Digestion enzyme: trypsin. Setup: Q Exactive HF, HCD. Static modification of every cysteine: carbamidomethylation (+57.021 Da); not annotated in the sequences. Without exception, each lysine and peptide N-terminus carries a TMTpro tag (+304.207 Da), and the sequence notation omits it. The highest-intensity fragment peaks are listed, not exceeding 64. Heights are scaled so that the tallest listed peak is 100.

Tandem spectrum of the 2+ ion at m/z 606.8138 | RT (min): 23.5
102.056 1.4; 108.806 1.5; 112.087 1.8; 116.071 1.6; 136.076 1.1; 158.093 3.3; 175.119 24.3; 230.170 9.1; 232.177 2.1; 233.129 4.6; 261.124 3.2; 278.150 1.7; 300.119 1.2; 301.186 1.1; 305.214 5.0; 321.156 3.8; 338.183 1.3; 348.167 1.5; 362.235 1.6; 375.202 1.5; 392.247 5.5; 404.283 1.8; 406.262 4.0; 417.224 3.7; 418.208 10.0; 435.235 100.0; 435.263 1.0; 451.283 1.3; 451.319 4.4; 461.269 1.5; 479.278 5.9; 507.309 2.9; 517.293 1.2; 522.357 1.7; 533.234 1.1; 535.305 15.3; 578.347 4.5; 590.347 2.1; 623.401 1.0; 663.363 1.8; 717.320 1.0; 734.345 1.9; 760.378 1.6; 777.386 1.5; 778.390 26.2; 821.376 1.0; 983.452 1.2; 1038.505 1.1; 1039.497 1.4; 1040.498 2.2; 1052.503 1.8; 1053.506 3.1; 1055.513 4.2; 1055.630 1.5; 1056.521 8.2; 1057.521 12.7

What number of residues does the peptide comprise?
Residue count: 8.

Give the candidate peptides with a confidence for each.
SSPSDPYR
Chance of being right: 99%

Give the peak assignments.
| m/z | ion |
|---|---|
| 112.087 | R-NH3 immonium |
| 136.076 | Y immonium |
| 158.093 | y(1)-NH3+ |
| 175.119 | y(1)+ |
| 233.129 | int(PY-CO) |
| 261.124 | int(PY) |
| 300.119 | int(PSD) |
| 305.214 | intact tag |
| 321.156 | y(2)-NH3+ |
| 338.183 | y(2)+ |
| 392.247 | b(1)+ |
| 417.224 | y(3)-H2O+ |
| 418.208 | y(3)-NH3+ |
| 435.235 | y(3)+ |
| 451.283 | a(2)+ |
| 461.269 | b(2)-H2O+ |
| 479.278 | b(2)+ |
| 533.234 | y(4)-NH3+ |
| 663.363 | b(4)+ |
| 717.320 | y(6)-NH3+ |
| 734.345 | y(6)+ |
| 760.378 | b(5)-H2O+ |
| 778.390 | b(5)+ |
| 821.376 | y(7)+ |
| 1038.505 | b(7)+ |